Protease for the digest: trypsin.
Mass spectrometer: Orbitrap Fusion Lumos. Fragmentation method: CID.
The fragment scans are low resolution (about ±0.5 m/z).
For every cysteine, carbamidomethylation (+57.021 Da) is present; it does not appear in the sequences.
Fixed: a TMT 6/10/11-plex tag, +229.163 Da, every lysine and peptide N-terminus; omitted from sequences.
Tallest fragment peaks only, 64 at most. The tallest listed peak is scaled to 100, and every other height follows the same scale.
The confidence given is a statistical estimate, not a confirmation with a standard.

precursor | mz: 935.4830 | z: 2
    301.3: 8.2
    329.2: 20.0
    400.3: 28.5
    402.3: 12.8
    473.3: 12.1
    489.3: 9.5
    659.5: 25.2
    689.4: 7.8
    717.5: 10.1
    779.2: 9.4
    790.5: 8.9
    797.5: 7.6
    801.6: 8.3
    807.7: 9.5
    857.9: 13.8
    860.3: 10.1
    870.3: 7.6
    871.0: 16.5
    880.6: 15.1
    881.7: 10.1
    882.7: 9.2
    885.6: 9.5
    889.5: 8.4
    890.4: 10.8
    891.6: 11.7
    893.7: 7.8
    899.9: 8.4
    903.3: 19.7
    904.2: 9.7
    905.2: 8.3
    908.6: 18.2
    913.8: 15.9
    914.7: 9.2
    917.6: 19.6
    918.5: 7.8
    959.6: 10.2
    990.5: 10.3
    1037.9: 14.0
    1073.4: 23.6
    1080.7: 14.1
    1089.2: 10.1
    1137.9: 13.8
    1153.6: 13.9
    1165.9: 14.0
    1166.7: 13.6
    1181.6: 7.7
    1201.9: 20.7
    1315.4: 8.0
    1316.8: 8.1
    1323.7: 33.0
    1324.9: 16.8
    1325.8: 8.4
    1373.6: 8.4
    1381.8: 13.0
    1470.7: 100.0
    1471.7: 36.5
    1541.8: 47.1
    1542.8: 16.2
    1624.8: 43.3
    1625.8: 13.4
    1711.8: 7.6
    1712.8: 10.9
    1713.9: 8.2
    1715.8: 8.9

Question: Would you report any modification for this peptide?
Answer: No, there is none to report.

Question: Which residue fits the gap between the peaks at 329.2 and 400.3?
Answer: Difference 71.1, in line with alanine (A) (residue mass 71.0).

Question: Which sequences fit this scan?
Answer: VAPGYYTVTAEQDAR
Posterior probability: 99%
Runners-up: n/a

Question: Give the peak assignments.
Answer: 489.3 is y4, 790.5 is y7, 889.5 is y8, 990.5 is y9, 1153.6 is y10, 1316.8 is y11, 1373.6 is y12, 1470.7 is y13, 1541.8 is y14, 329.2 is b1, 400.3 is b2, 717.5 is b5, 880.6 is b6, 1080.7 is b8, 1181.6 is b9, 1381.8 is b11, 1624.8 is b13, 301.3 is a1, 881.7 is b6 iso1, 1471.7 is y13 iso1, 1542.8 is y14 iso1, 1625.8 is b13 iso1

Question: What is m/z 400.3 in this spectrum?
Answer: mz=400.3; ion=b2; description=the first 2 residues (VA), charge 1+

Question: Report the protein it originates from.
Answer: Integrin beta-4 (Itgb4, A2A863), residues 918 to 932.

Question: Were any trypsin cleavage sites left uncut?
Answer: None were missed.